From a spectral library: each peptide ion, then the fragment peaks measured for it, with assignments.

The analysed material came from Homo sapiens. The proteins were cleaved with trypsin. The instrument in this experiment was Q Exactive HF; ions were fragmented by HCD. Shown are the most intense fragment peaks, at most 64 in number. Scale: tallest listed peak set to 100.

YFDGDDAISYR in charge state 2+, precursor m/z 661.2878
136.076 (rel. int. 100) [immonium Y]  120.081 (rel. int. 69) [immonium F]  283.144 (rel. int. 51) [a2]  331.161 (rel. int. 47)  1011.438 (rel. int. 41) [y9]  171.077 (rel. int. 35)
242.113 (rel. int. 24)  896.412 (rel. int. 21) [y8]  609.336 (rel. int. 21) [y5]  724.361 (rel. int. 14) [y6]  143.081 (rel. int. 11)  425.215 (rel. int. 11) [y3]
175.119 (rel. int. 10) [y1]  1158.507 (rel. int. 9) [y10]  235.108 (rel. int. 8) [internal FD-CO]  161.092 (rel. int. 8)  274.119 (rel. int. 6)  129.066 (rel. int. 6)
285.156 (rel. int. 6)  214.119 (rel. int. 6)  538.299 (rel. int. 5) [y4]  311.139 (rel. int. 5) [b2]  249.161 (rel. int. 5)  277.155 (rel. int. 5)
930.470 (rel. int. 5)  119.050 (rel. int. 4)  268.129 (rel. int. 4)  188.103 (rel. int. 4)  338.183 (rel. int. 3) [y2]  500.217 (rel. int. 3)
474.148 (rel. int. 3)  371.175 (rel. int. 2)  284.172 (rel. int. 2)  185.165 (rel. int. 2)  218.114 (rel. int. 2)  263.102 (rel. int. 2) [internal FD]
129.103 (rel. int. 2)  212.103 (rel. int. 2)  147.113 (rel. int. 2)  155.082 (rel. int. 2)  972.390 (rel. int. 2)  127.087 (rel. int. 2)
839.391 (rel. int. 2) [y7]  104.053 (rel. int. 2)  200.104 (rel. int. 2)  228.135 (rel. int. 2)  238.123 (rel. int. 2)  211.109 (rel. int. 2)
112.379 (rel. int. 2)  482.207 (rel. int. 2)  101.072 (rel. int. 2)  150.058 (rel. int. 2)  143.118 (rel. int. 2)  844.333 (rel. int. 2)
408.189 (rel. int. 2) [y3-NH3]  478.230 (rel. int. 2)  110.072 (rel. int. 2)  219.149 (rel. int. 2)  497.201 (rel. int. 2)  490.224 (rel. int. 1)
705.309 (rel. int. 1)  383.157 (rel. int. 1)  270.109 (rel. int. 1)  441.224 (rel. int. 1)
Est. probability: 99%